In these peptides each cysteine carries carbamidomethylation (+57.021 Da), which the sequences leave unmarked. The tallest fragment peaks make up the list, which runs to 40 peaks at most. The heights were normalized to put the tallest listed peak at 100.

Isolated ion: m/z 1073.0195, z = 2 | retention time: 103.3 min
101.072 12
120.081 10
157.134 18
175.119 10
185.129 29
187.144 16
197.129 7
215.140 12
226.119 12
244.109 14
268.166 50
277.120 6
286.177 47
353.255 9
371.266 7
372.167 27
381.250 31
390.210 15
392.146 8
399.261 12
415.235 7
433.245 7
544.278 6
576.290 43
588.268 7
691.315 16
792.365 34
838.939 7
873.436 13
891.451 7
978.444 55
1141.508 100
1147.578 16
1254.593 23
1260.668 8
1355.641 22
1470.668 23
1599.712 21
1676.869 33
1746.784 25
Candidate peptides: {"AITIFEDTIYWTDWNTR": 0.99}
Share of listed intensity explained: 80%; Taxon: Homo sapiens; Precursor neutral mass: 2144.024 Da; Order not shown by the fragments: A1-I2, N15-T16
Peak annotations:
120.081 immonium F
157.134 a2+
175.119 y1+
185.129 b2+
187.144 int IT-CO
197.129 int IT-H2O
215.140 int IT
268.166 b3-H2O+
277.120 int FE
286.177 b3+
371.266 a4+
381.250 b4-H2O+
390.210 y3+
392.146 int FED
399.261 b4+
576.290 y4+
691.315 y5+
792.365 y6+
873.436 b8-H2O+
891.451 b8+
978.444 y7+
1141.508 y8+
1254.593 y9+
1355.641 y10+
1470.668 y11+
1599.712 y12+
1746.784 y13+

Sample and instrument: The sample was sourced from Homo sapiens. Experimental condition: material: kidney tissue; method: LC-MS/MS, Q Exactive HF. How were the ions fragmented? By HCD.